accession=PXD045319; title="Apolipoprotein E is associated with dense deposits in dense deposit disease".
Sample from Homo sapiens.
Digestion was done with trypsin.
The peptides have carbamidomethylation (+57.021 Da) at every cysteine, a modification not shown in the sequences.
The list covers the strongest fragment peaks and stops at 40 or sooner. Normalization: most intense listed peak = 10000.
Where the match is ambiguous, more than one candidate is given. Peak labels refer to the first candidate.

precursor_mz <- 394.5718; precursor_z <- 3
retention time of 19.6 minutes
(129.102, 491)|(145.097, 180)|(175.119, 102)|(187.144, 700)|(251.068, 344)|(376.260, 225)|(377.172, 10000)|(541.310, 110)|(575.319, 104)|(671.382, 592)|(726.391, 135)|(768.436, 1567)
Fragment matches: 175.119 -> y1 | 671.382 -> y6 | 768.436 -> y7 | 187.144 -> a2
Shortlist:
1. TLAKPPSVVNR [90%]
Modifications: none
Elemental formula: C52H92N16O15
Calculated monoisotopic mass: 1180.6928 Da
Error: +0.6 ppm
Explained intensity: 20%
Bonds covered: 3 of 10
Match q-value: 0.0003
Protein: Synaptopodin (SYNPO, Q8N3V7)
Position in protein: 472-482
Taxon: Homo sapiens
Order taken from the database: T1-K4, P6-N10